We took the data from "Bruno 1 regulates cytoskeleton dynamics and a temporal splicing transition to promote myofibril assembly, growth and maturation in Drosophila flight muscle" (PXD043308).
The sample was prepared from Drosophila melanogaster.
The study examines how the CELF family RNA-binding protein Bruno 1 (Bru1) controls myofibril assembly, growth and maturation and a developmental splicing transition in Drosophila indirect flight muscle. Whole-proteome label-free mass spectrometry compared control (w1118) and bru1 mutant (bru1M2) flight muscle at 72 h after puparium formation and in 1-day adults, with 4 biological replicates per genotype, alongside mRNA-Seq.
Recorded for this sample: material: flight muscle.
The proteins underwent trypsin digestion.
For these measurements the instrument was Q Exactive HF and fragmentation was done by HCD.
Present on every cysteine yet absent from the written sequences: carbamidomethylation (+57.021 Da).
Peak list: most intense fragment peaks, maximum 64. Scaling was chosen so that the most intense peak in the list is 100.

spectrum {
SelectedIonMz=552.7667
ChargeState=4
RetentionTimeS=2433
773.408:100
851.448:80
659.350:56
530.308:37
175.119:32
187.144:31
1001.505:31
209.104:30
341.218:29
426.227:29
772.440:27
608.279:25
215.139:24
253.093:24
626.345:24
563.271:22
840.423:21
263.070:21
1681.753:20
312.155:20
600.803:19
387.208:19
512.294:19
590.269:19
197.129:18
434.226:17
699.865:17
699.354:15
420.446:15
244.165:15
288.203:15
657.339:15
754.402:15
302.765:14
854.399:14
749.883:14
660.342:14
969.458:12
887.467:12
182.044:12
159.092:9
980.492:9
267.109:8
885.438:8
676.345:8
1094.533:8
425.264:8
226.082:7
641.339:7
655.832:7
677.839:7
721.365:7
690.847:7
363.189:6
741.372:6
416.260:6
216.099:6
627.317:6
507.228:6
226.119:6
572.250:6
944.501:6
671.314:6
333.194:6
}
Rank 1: AHTQSTIDM(ox)LNEPQNSLHR
Estimated confidence: very high
Modifications: oxidation on M9
Monoisotopic mass: 2207.0389 Da
Explained intensity: 27%
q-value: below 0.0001
Protein: MICOS complex subunit (Mic26-27, Q9VEY5)
Protein's organism: Drosophila melanogaster
Order taken from the database: A1-H2, T3-D8, M9-L10, L17-H18
Ions assigned: {"y1": 175.119, "y3": 425.264, "y4": 512.294, "y5": 626.345, "y6": 754.402, "y7": 851.448, "y7(2+)": 426.227, "y8": 980.492, "y9": 1094.533, "y11(2+)": 677.839, "b2": 209.104, "b8": 854.399, "b5-H2O": 507.228, "b6-H2O": 608.279, "b7-H2O": 721.365}